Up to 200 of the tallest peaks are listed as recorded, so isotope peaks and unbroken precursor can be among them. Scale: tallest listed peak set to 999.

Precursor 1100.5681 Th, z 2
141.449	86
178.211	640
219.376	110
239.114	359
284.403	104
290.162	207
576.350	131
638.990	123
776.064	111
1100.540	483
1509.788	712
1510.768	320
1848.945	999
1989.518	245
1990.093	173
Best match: HTLPELPYEYSALEPVVSR
Conf.: tentative
Observed mass: 2199.122 Da
Fragment assignments:
1848.95: y_16
1509.79: y_13
239.11: b_2

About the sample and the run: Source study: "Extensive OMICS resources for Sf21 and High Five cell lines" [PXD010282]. Species listed for the study: Spodoptera frugiperda and Trichoplusia ni. Recorded for this sample: strain: High Five; material: cells; extract: tryptic peptides, high pH reversed-phase prefractionated; method: MaxQuant Andromeda peak list, HCD FTMS. The protease here was trypsin. Charge deconvolution was applied to those fragments whose charge was readable.